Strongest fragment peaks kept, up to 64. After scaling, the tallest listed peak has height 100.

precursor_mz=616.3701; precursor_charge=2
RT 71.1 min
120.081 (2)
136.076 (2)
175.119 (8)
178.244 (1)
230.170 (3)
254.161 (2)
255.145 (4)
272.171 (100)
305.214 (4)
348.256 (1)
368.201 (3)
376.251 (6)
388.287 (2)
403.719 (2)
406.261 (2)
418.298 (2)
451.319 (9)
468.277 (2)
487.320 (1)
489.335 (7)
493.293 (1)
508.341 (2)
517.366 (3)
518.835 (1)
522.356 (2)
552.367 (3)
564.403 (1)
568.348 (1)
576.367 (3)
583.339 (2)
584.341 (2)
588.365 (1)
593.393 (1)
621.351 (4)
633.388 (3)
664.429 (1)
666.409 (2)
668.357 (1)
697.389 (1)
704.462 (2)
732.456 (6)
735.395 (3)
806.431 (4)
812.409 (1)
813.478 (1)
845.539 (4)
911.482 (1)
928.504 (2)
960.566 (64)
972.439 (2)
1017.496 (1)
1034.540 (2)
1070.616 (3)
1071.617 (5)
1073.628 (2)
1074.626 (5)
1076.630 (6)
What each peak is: y(1) +R 175.12, y(2) +P 272.17, b(1) +[+304.2071]-A 376.25, b(2) +I 489.34, b(3) +S 576.37, b(4) +G 633.39, b(5) +V 732.46, b(6) +L 845.54, b(7) +D 960.57, y(2)-H2O 254.16, y(2)-NH3 255.15, a(1) 348.26, a(5) 704.46, tag ion 305.21
Best match: [+304.2071]-AISGVLDPR
Confidence in the match: high
Other possibilities: none found
Theoretical neutral mass: 1230.7257 Da | Precursor error: -0.0 ppm | Explained intensity: 67% | Protein: Microtubule-actin cross-linking factor 1, isoforms 1/2/3/4/5 (MACF1, Q9UPN3) | Taxon: Homo sapiens | Residues the ladder does not order: none

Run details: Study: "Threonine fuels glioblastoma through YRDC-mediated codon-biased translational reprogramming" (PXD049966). In terms of species, the sample is from Homo sapiens. Experimental condition: strain: GSC456; material: glioblastoma stem cells; health: glioblastoma; fraction: 04. The proteins were cleaved with trypsin. Note that the data were acquired on Orbitrap Fusion Lumos with HCD fragmentation.